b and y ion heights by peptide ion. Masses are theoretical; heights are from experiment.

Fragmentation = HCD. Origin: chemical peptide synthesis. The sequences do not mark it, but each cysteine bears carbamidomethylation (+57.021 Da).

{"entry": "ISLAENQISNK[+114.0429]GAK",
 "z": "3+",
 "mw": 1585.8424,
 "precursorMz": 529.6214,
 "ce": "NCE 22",
 "mass": [147.113, 201.123, 275.171, 359.696, 514.287, 517.309, 537.289, 601.810, 631.352, 637.328, 685.357, 693.870, 718.384, 737.386, 756.389, 831.468, 959.527, 1070.548, 1073.570],
 "ab": [20, 260, 30, 20, 20, 20, 40, 100, 40, 350, 80, 989, 320, 999, 100, 80, 20, 30, 20],
 "label": ["y1", "b2", "y3", "y6²⁺", "b5", "y4", "y9²⁺", "y10²⁺", "y5", "y11²⁺", "b12²⁺", "y12²⁺", "y6", "y13²⁺", "b7", "y7", "y8", "b10", "y9"]}

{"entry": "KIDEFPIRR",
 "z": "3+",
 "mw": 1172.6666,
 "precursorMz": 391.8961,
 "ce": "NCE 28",
 "mass": [175.119, 271.182, 344.716, 409.238, 466.751, 486.256, 523.293, 541.357],
 "ab": [60, 50, 190, 300, 659, 10, 999, 40],
 "label": ["y1", "y4²⁺", "y5²⁺", "y6²⁺", "y7²⁺", "b4", "y8²⁺", "y4"]}

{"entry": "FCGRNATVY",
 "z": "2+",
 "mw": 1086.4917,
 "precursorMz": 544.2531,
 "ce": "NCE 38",
 "mass": [182.081, 281.150, 308.106, 318.140, 353.658, 404.182, 521.229, 635.272, 706.309, 780.400, 807.357, 906.425, 940.431],
 "ab": [999, 210, 200, 50, 120, 50, 200, 190, 320, 569, 809, 140, 230],
 "label": ["y1", "y2", "b2", "b5²⁺", "b6²⁺", "b7²⁺", "b4", "b5", "b6", "y7", "b7", "b8", "y8"]}

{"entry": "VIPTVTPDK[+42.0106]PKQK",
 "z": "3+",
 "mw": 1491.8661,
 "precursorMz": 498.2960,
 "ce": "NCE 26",
 "mass": [147.113, 213.160, 335.716, 441.756, 492.280, 500.319, 541.814, 592.338, 640.864, 670.425, 882.504, 983.552, 1082.620],
 "ab": [16, 156, 62, 140, 125, 62, 140, 172, 999, 62, 265, 109, 47],
 "label": ["y1", "b2", "y5²⁺", "y7²⁺", "y8²⁺", "y4", "y9²⁺", "y10²⁺", "y11²⁺", "y5", "y7", "y8", "y9"]}

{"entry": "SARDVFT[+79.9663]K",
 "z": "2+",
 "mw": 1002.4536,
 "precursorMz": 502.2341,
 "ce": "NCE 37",
 "mass": [147.113, 159.076, 215.606, 315.178, 423.199, 430.204, 529.273, 676.341],
 "ab": [450, 90, 40, 140, 60, 979, 999, 929],
 "label": ["y1", "b2", "b4²⁺", "b3", "y6²⁺", "b4", "b5", "b6"]}

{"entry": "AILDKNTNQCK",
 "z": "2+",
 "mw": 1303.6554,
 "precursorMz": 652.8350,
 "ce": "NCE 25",
 "mass": [185.128, 307.143, 413.239, 504.232, 560.774, 764.336, 892.431, 1007.457, 1120.542],
 "ab": [375, 125, 125, 250, 999, 375, 250, 375, 375],
 "label": ["b2", "y2", "b4", "y8²⁺", "y9²⁺", "y6", "y7", "y8", "y9"]}

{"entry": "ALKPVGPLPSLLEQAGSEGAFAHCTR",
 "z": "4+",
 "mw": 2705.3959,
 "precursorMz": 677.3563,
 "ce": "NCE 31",
 "mass": [175.119, 185.128, 276.167, 287.132, 332.213, 388.755, 396.185, 431.703, 436.197, 509.345, 524.735, 537.340, 566.366, 568.251, 573.256, 596.762, 632.280, 644.293, 696.310, 760.831, 776.503, 791.362, 798.734, 817.373, 841.432, 862.399, 873.915, 917.431, 919.420, 960.588, 965.957, 1048.463, 1073.672, 1135.495, 1186.756, 1192.516, 1263.553],
 "ab": [111, 83, 83, 83, 194, 28, 55, 28, 333, 83, 139, 83, 583, 194, 472, 999, 860, 943, 472, 749, 833, 472, 55, 666, 28, 139, 166, 222, 389, 194, 500, 139, 250, 111, 83, 305, 194],
 "label": ["y1", "b2", "y2", "y4²⁺", "b7²⁺", "b8²⁺", "y6²⁺", "y7²⁺", "y3", "b5", "y9²⁺", "b11²⁺", "b6", "y10²⁺", "y4", "y11²⁺", "y12²⁺", "y5", "y13²⁺", "y14²⁺", "b8", "y6", "y23³⁺", "y15²⁺", "y24³⁺", "y7", "y16²⁺", "y17²⁺", "y8", "b10", "y18²⁺", "y9", "b11", "y10", "b12", "y11", "y12"]}

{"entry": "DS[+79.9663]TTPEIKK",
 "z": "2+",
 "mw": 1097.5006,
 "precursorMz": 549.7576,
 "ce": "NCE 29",
 "mass": [147.113, 275.208, 283.033, 307.697, 358.221, 388.292, 408.745, 485.128, 517.334, 614.387, 715.435, 816.483],
 "ab": [150, 140, 40, 30, 20, 110, 20, 10, 30, 999, 330, 70],
 "label": ["y1", "y2", "b2", "y5²⁺", "y6²⁺", "y3", "y7²⁺", "b4", "y4", "y5", "y6", "y7"]}

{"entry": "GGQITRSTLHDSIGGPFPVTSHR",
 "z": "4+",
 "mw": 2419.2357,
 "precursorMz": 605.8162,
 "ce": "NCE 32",
 "mass": [175.119, 243.109, 250.632, 300.167, 312.178, 314.171, 348.693, 399.210, 456.241, 475.248, 500.258, 526.286, 526.606, 527.775, 583.799, 599.326, 627.315, 683.857, 685.347, 696.379, 700.374, 712.368, 740.879, 789.405, 843.447, 862.939, 914.505, 940.500, 1011.524, 1051.564],
 "ab": [60, 10, 10, 40, 20, 20, 300, 60, 20, 10, 450, 50, 20, 10, 90, 220, 240, 80, 10, 619, 20, 130, 999, 70, 60, 220, 60, 10, 10, 20],
 "label": ["y1", "b3", "y4²⁺", "y5²⁺", "y2", "y8³⁺", "y6²⁺", "y3", "b13³⁺", "b14³⁺", "y4", "b10²⁺", "b16³⁺", "y10²⁺", "b11²⁺", "y5", "b12²⁺", "b13²⁺", "y13²⁺", "y6", "b7", "b14²⁺", "b15²⁺", "b16²⁺", "y7", "b17²⁺", "b9", "y8", "b20²⁺", "b10"]}

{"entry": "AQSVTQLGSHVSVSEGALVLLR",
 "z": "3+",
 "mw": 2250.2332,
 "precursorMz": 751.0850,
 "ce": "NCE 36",
 "mass": [175.119, 200.103, 287.135, 288.203, 401.287, 500.355, 613.440, 741.498, 762.431, 818.973, 870.541, 933.526, 957.573, 1026.576, 1056.641, 1143.673, 1242.742, 1379.801, 1523.854, 1636.938],
 "ab": [310, 539, 180, 60, 70, 60, 170, 380, 50, 60, 90, 170, 599, 200, 210, 999, 430, 190, 230, 70],
 "label": ["y1", "b2", "b3", "y2", "y3", "y4", "y5", "y7", "y15²⁺", "y16²⁺", "y8", "y18²⁺", "y9", "y20²⁺", "y10", "y11", "y12", "y13", "y15", "y16"]}